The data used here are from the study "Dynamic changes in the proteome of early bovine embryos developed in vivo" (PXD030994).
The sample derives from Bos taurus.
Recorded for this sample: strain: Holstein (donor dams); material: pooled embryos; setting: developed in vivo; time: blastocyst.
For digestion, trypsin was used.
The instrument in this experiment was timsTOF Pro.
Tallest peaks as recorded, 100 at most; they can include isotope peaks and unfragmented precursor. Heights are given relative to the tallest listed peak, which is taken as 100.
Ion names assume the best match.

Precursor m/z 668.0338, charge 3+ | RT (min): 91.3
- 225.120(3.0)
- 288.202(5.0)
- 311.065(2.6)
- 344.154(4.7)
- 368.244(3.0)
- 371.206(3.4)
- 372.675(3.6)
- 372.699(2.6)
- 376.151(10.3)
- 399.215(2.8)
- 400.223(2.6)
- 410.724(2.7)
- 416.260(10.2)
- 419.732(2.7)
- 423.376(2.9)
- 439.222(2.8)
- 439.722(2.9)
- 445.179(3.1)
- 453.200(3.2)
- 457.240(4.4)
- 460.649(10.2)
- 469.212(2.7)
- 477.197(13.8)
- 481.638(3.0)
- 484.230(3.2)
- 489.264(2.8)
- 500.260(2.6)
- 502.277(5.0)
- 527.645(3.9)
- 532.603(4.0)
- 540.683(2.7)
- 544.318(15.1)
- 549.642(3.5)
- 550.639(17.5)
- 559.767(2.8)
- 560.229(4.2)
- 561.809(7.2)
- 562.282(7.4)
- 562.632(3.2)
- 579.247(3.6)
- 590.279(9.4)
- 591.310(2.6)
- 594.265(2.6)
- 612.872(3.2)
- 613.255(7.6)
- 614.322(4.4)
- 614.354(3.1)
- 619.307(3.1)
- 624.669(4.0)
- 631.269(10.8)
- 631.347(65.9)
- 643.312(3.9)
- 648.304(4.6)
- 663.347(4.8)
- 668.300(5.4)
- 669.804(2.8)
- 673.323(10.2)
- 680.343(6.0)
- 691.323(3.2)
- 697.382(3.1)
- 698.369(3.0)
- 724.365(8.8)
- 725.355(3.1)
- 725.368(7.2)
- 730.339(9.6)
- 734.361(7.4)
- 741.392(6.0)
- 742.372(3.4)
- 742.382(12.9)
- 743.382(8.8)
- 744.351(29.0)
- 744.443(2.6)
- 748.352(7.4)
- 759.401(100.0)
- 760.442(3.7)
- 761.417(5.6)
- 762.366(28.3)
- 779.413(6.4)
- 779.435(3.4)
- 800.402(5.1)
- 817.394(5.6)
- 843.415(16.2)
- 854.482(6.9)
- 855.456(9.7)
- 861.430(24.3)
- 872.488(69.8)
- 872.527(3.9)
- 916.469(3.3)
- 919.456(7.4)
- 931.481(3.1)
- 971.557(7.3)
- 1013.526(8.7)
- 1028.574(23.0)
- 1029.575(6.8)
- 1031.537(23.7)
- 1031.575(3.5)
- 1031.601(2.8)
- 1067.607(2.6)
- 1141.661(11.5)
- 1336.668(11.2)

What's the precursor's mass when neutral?
Subtract 1.00728 from the m/z and multiply the result by 3: 2001.080 Da.

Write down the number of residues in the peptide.
18 amino acid residues.

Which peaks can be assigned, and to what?
| m/z | ion |
|---|---|
| 288.202 | y2 +LR |
| 416.260 | y3 +Q |
| 544.318 | y4 +Q |
| 631.347 | y5 +S |
| 759.401 | y6 +Q |
| 872.488 | y7 +L |
| 971.557 | y8 +V |
| 1028.574 | y9 +G |
| 1141.661 | y10 +L |
| 477.197 | b4 |
| 590.279 | b5 +L |
| 691.323 | b6 +T |
| 762.366 | b7 +A |
| 861.430 | b8 +V |
| 1031.537 | b10 +LG |
| 614.322 | y5-NH3 |
| 741.392 | y6-H2O |
| 742.382 | y6-NH3 |
| 371.206 | y6-H2O 2+ |
| 854.482 | y7-H2O |
| 855.456 | y7-NH3 |
| 673.323 | b6-H2O |
| 698.369 | b7-CH4SO |
| 744.351 | b7-H2O |
| 843.415 | b8-H2O |
| 1013.526 | b10-H2O |
| 562.282 | a5 |
| 344.154 | int. QSQ |
| 376.151 | int. M[+15.9949]DL |
| 457.240 | int. LQSQ |
| 743.382 | y6-NH3 iso1 |
| 1029.575 | y9 iso1 |

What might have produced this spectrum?
LTM[+15.9949]DLTAVLGVLQSQQLR 0.99

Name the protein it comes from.
MYB binding protein 1a (MYBBP1A, E1BKX3), residues 1114 to 1131.

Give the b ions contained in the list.
b4, b5, b6, b7, b8 and b10.